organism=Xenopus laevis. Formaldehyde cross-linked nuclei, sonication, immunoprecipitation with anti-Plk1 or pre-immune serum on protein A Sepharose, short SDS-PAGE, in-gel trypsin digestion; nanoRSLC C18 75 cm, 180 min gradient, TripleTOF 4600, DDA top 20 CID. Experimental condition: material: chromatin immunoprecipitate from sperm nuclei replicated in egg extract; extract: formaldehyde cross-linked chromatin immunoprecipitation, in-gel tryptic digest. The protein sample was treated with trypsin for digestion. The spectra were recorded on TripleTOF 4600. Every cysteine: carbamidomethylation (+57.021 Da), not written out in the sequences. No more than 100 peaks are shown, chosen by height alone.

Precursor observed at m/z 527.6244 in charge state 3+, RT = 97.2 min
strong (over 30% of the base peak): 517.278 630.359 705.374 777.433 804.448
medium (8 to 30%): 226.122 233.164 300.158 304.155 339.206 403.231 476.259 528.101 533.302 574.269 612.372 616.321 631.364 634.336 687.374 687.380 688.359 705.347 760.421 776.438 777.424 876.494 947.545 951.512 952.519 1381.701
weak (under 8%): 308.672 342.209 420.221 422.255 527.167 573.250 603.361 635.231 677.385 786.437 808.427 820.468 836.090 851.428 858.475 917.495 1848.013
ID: GHPQITAVFLNVER [0.90]
Elemental formula: C71H113N21O20
Intensity explained: 58%
Backbone bonds with an ion: 6 of 13
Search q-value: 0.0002
Precursor neutral mass: 1579.851 Da
Interpreted peaks: PQ internal 226.122 | b6-H2O++ 308.672 | PQI internal 339.206 | y3 403.231 | b9++ 476.259 | y4 517.278 | b6-H2O 616.321 | y5 630.359 | y5 iso1 631.364 | b6 634.336 | b7-H2O 687.374 | b7-NH3 688.359 | b7 705.374 | y6 777.424 | b8-H2O 786.437 | b8 804.448 | y7-H2O 858.475 | y7 876.494 | y8 947.545 | b9 951.512